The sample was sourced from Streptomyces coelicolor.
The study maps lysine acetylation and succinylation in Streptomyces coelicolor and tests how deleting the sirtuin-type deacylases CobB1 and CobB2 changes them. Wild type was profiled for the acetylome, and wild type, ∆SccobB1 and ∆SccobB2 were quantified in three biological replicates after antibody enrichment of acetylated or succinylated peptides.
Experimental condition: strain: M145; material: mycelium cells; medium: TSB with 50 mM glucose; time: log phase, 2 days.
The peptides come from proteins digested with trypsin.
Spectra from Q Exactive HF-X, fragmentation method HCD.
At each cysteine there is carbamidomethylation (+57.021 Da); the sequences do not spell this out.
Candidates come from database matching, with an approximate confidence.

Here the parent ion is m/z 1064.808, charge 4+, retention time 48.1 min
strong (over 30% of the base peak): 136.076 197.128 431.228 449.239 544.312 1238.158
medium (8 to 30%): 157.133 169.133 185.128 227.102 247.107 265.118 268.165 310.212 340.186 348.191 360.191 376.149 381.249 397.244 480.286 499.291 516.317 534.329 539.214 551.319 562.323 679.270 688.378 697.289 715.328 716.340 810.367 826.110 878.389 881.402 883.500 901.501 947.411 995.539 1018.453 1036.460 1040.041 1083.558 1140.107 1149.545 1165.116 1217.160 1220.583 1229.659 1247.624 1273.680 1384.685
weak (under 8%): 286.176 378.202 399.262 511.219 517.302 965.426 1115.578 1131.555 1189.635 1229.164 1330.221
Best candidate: ALYTLPELPYDYSALAPVISPEIIELHHDK(ac)HHAAYVK
Est. probability: 99%
Lower-ranked matches: -
Modified residues: acetylation on K30
Formula: C200H299N47O56
Theoretical neutral mass: 4255.1994 Da
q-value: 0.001
From protein: Superoxide dismutase (sodF2, Q7AKR0)
Species: Streptomyces coelicolor
Order not fixed by the main ion series: A1-L2, P6-L8, P9-A14, P21-L26, H28-D29, K30-H31, A34-K37
Matched peaks: 136.076: Imm-Y; 157.133: a2; 169.133: internal PV-CO; 185.128: b2; 197.128: internal PV; 227.102: internal PE; 247.107: internal YT-H2O; 265.118: internal YT; 268.165: internal APV; 310.212: internal PVI; 340.186: internal LPE; 348.191: b3; 360.191: internal LYT-H2O; 376.149: internal PYD; 378.202: internal LYT; 381.249: internal LAPV; 397.244: internal PVIS; 431.228: b4-H2O; 449.239: b4; 480.286: y4; 534.329: a5; 539.214: internal PYDY; 544.312: b5-H2O; 551.319: y5; 562.323: b5; 688.378: y6; 715.328: internal PELPYD; 883.500: b8-H2O; 901.501: b8; 995.539: y8; 1040.041: y17^2; 1083.558: y18^2; 1140.107: y19^2; 1189.635: y20^2; 1229.164: y21-H2O^2; 1229.659: y21-H2O^2 13C; 1238.158: y21^2; 1247.624: y10; 1273.680: y22^2; 1330.221: y23^2; 1384.685: y11